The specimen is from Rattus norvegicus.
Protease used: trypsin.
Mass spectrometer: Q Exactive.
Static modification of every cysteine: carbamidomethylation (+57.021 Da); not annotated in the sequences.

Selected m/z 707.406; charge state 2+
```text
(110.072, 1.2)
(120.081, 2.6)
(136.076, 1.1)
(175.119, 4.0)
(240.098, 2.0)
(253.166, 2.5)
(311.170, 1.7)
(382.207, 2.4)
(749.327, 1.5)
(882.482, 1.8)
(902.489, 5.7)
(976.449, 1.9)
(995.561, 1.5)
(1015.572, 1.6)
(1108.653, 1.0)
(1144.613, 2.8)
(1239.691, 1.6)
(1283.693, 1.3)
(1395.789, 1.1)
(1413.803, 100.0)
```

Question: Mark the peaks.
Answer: 175.119 [y1 +R], 902.489 [y7], 1015.572 [y8 +L], 1144.613 [y9 +E], 882.482 [b7], 995.561 [b8 +I], 1108.653 [b9 +L], 1239.691 [b10 +M], 1283.693 [y10-NH3], 253.166 [b2-NH3], 382.207 [b3-NH3], 1413.803 [precursor]

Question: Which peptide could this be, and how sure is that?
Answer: LRELPSWILMR 99%

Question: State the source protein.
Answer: ATP synthase F(0) complex subunit f, mitochondrial (Atp5mf, D3ZAF6), residues 17 to 27; number of other genes with the same peptide: 2.

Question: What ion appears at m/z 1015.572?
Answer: Assignment for m/z 1015.572: y8, i.e. the last 8 residues (LPSWILMR), charge 1+.

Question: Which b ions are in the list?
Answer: b7, b8, b9 and b10.